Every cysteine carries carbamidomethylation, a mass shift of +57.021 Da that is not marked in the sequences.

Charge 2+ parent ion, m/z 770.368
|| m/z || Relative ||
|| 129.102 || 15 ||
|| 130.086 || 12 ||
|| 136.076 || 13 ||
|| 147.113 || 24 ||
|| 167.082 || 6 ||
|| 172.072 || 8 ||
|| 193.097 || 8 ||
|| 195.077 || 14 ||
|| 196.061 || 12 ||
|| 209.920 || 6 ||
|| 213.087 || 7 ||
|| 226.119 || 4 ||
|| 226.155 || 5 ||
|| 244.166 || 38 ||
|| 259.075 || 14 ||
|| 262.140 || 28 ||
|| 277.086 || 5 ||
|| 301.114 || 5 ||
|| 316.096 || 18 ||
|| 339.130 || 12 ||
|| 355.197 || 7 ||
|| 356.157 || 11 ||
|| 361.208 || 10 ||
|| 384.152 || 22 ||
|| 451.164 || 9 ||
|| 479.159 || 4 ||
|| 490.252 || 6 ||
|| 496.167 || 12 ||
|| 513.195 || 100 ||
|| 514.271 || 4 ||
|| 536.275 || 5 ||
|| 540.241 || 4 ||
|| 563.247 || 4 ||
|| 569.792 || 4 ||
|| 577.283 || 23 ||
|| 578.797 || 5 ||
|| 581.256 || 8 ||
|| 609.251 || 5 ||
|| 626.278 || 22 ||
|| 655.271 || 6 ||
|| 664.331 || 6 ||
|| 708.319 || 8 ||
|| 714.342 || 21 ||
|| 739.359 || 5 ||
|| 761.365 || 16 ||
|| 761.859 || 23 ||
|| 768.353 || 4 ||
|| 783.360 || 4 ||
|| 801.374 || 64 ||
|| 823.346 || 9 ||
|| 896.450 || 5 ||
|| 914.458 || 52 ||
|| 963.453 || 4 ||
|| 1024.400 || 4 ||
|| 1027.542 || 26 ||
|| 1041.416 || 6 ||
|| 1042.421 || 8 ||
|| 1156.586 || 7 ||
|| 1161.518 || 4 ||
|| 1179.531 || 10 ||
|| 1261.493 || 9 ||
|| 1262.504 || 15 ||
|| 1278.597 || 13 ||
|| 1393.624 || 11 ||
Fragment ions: 147.113 (y1), 262.140 (y2), 361.208 (y3), 490.252 (y4), 577.283 (y5), 714.342 (y6), 801.374 (y7), 914.458 (y8), 1027.542 (y9), 514.271 (y9^2), 1156.586 (y10), 578.797 (y10^2), 664.331 (y12^2), 213.087 (b2), 384.152 (b4), 513.195 (b5), 626.278 (b6), 739.359 (b7), 963.453 (b9), 1179.531 (b11), 1278.597 (b12), 1393.624 (b13), 129.102 (y1-H2O), 130.086 (y1-NH3), 783.360 (y7-H2O), 896.450 (y8-H2O), 569.792 (y10-H2O^2), 195.077 (b2-H2O), 196.061 (b2-NH3), 496.167 (b5-NH3), 609.251 (b6-NH3), 1161.518 (b11-H2O), 356.157 (a4), 761.365 (precursor-H2O^2), 761.859 (precursor-NH3^2), 172.072 (int(GN)), 301.114 (int(GNE))
Possible identities:
#1 [-17.0265]-QTGNELLSHSEVDK (99%)
PTMs: cyclisation to pyroglutamate on the N-terminus | Chemical formula: C64H102N18O26 | Monoisotopic mass: 1538.7213 Da | Bonds covered: 11 of 13 | Species: Cupriavidus necator | Residues whose order the peaks leave open: Q1-T2, G3-N4

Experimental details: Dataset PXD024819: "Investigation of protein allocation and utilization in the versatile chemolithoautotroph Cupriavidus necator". organism=Cupriavidus necator H16. Experimental condition: strain: H16 (DSM 428); genome: GCA_000009285.2; material: whole cells; setting: chemostat steady state; medium: minimal medium, ammonium limitation (fructose carbon source); dilution rate: 0.20 per hour. The proteins were cleaved with trypsin. Instrument: Q Exactive HF; fragmentation: HCD.